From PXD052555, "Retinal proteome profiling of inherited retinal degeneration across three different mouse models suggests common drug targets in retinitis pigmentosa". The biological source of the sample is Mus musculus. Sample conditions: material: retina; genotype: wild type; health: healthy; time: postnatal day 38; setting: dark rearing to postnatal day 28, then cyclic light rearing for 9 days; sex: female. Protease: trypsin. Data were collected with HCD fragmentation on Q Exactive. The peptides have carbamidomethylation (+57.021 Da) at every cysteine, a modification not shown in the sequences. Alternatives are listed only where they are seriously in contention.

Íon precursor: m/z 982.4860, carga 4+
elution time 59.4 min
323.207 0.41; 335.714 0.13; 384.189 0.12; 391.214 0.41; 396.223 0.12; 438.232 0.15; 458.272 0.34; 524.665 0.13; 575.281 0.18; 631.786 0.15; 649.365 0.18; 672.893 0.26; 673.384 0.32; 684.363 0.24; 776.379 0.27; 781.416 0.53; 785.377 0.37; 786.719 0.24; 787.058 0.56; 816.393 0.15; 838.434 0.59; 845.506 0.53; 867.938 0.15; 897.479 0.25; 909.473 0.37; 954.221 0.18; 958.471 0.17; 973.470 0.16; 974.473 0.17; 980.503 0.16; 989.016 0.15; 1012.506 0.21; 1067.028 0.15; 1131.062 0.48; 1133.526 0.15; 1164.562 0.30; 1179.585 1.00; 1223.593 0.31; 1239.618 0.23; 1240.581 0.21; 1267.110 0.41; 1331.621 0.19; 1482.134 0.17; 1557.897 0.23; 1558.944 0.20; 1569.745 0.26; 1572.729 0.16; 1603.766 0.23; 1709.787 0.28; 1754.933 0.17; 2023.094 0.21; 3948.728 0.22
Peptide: DPPKPPGPPEPSAQSSPPPASAKPEESTGEAAGPPEPSVR [probable]
Error: +4.6 ppm; Intensity explained: 45%; Bonds covered: 10 of 39; Protein's organism: Mus musculus; Neutral mass: 3925.915 Da; Order not shown by the fragments: D1-K4, P5-E10, P11-S16, P17-K23, P24-E30, P35-E36, P37-R40
Peak annotations:
mz,ion
458.272,y4
684.363,y6
781.416,y7
391.214,y7++
838.434,y8
909.473,y9
980.503,y10
1709.787,y17
1179.585,y24++
786.719,y24+++
438.232,b4
1012.506,b10
1569.745,b16
785.377,b16++
575.281,y12-NH3++
323.207,int. PPK
787.058,y24+++ isotope